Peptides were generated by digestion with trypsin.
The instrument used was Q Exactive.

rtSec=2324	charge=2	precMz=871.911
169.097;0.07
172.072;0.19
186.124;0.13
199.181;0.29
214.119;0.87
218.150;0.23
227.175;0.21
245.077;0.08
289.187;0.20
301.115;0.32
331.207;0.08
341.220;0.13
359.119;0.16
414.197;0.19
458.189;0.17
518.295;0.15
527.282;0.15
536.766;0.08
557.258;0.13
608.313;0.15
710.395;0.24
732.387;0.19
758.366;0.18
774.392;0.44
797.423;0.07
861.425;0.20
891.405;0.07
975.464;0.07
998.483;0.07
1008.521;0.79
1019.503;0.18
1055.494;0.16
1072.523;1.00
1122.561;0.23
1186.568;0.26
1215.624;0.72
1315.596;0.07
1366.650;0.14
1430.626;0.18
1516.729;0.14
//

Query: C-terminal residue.
Residue: arginine (R).

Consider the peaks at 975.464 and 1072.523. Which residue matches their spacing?
A residue mass of 97.053, that of proline (P), matches the observed gap of 97.059.

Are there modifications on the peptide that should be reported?
Yes. Reportable: oxidation on M13.

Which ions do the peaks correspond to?
331.207 is y(3) +GVR, 774.392 is y(7), 861.425 is y(8) +S, 975.464 is y(9) +N, 1072.523 is y(10) +P, 536.766 is y(10)++, 1186.568 is y(11) +N, 1315.596 is y(12) +E, 1430.626 is y(13) +D, 214.119 is b(2) +VN, 557.258 is b(5) +VDE, 710.395 is y(7)-CH4SO, 797.423 is y(8)-CH4SO, 1008.521 is y(10)-CH4SO, 1055.494 is y(10)-NH3, 1122.561 is y(11)-CH4SO, 186.124 is a(2), 359.119 is internal DEN, 458.189 is internal NVDE

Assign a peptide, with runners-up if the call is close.
VNVDENPNSPAQM[+15.9949]GVR [99%]